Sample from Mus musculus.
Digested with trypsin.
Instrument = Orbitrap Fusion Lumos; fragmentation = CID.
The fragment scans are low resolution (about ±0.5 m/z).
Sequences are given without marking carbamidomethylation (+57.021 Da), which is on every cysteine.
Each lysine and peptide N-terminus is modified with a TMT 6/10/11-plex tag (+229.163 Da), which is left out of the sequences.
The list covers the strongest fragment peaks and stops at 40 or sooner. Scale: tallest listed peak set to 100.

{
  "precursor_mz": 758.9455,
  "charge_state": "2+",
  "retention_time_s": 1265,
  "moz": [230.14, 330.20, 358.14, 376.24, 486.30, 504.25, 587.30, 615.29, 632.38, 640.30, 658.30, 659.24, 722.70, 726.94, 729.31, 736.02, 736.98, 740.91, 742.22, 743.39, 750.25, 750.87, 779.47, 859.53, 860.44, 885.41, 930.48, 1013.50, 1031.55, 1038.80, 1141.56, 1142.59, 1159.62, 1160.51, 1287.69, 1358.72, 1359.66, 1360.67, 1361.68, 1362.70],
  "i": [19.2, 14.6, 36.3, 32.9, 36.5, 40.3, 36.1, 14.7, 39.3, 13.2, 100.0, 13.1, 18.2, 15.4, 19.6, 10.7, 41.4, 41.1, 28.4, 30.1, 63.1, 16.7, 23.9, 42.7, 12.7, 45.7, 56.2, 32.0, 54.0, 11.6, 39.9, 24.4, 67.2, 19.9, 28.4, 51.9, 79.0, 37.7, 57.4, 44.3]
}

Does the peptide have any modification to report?
No, none.

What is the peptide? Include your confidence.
{"QQTAVQQQK": "99%"}

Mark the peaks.
a1 = 330.20, b1 = 358.14, y1 = 376.24, b2 or y2-H2O = 486.30, y2 = 504.25, b3 = 587.30, y3-NH3 = 615.29, y3 = 632.38, b4-H2O = 640.30, b4 = 658.30, b4 isotope = 659.24, a5 = 729.31, precursor-H2O++ = 750.25, precursor-NH3++ = 750.87, y5 = 859.53, y5 isotope = 860.44, b6 = 885.41, y6 = 930.48, b7 = 1013.50, y7 = 1031.55, b8 = 1141.56, y8 = 1159.62, y8 isotope = 1160.51

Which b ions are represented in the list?
b1, b3, b4, b6, b7 and b8.

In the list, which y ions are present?
y1, y2, y3, y5, y6, y7 and y8.